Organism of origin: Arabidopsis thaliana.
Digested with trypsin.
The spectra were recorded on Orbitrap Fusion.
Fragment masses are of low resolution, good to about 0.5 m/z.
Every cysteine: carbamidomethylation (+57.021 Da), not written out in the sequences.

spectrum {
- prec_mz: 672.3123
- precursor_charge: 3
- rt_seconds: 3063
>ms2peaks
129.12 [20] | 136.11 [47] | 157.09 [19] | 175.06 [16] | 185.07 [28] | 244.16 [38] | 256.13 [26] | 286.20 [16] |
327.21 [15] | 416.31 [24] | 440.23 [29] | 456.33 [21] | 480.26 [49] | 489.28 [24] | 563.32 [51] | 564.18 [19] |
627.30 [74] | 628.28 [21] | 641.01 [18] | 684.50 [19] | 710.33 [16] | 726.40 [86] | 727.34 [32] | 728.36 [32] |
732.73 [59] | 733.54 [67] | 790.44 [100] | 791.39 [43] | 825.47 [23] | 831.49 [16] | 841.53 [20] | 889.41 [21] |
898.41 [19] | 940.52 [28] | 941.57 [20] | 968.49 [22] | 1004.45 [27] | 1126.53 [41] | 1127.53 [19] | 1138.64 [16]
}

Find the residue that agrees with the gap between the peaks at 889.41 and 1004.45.
The spacing of 115.04 matches aspartate (D), whose residue mass is 115.03.

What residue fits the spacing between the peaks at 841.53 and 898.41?
The match is glycine (G): gap 56.88, residue mass 57.02.

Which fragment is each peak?
175.06	y1
480.26	y4
627.30	y5
790.44	y6
889.41	y7
1004.45	y8
841.53	b8
898.41	b9
1126.53	b11
157.09	y1-H2O
710.33	b7-H2O
136.11	Y immonium
628.28	y5 iso1
791.39	y6 iso1
1127.53	b11 iso1

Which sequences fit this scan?
YGYTGGEIGLDVYFSM(+15.99)AR (0.99)

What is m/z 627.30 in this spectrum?
mz=627.30; ion=y5; description=the last 5 residues (FSMAR), charge 1+

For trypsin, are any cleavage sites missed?
None present.